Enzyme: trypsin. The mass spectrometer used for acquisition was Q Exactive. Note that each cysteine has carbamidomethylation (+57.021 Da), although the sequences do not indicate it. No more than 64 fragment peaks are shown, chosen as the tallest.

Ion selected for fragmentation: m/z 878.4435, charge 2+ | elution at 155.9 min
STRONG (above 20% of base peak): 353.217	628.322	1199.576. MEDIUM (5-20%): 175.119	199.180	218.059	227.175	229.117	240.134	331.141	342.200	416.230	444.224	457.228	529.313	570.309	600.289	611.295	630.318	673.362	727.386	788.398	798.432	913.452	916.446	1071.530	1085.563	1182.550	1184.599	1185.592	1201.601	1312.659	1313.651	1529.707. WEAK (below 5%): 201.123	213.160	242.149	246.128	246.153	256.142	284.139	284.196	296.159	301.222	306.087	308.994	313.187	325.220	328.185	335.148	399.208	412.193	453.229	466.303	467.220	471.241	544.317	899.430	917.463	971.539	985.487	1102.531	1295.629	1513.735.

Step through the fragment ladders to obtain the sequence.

The precursor sits at m/z 878.4435 with charge 2+, so the neutral mass is 1754.872 Da.

Reading the y ions from the C-terminus, with water plus a proton (19.018) as the start:
y1 175.119: +156.101 = R
y2 246.153: +71.034 = A
y(n) 544.317: +298.164 = an open gap
y(n) 673.362: +129.045 = E
y(n) 788.398: +115.036 = D
y(n) 916.446: +128.048 = Q
y(n) 1102.531: +186.085 = W
y(n) 1199.576: +97.045 = P
y(n) 1312.659: +113.083 = L/I
y(n) 1529.707: +217.048 = a gap, perhaps C(+57.02) + G
What is left from the last y ion to MH+: 226.17 = a gap consistent with L/I + L/I

The b ions, taken from the N-terminus, build up from a proton (1.007):
b2 227.175: +226.168 = a gap consistent with L/I + L/I
b3 284.196: +57.021 = G
b4 444.224: +160.028 = C(+57.02)

That gives {226.168}GCLPWQDE{298.164}AR; these steps do not settle the rest. L stands for leucine or isoleucine, which have the same mass.

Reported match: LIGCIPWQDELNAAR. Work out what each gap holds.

226.168 Da is LI, whose residues add up to 226.168.
298.164 Da is LNA, whose residues add up to 298.164.
The whole peptide comes to 1754.877 Da, against 1754.872 measured.

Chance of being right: 99%
Fragment assignments: 1199.576 -> y10, 331.141 -> int(IGC), 199.180 -> a2, 227.175 -> b2, 444.224 -> b4, 218.059 -> int(GC), 1529.707 -> y13, 416.230 -> a4, 600.289 -> y10 2+, 673.362 -> y6, 788.398 -> y7, 1312.659 -> y11, 916.446 -> y8, 175.119 -> y1, 1182.550 -> y10-NH3, 1102.531 -> y9, 284.196 -> b3, 284.139 -> int(PW), 544.317 -> y5, 1295.629 -> y11-NH3, 256.142 -> int(PW-CO), 412.193 -> int(PWQ), 899.430 -> y8-NH3, 246.153 -> y2
Probably mixed in: LDLVEISADAVPPVCR (2+), giving 229.117 -> b2, 335.148 -> y2, 342.200 -> b3, 570.309 -> b5, 628.322 -> y5, 727.386 -> y6, 913.452 -> y8, 1184.599 -> y11, 1313.651 -> y12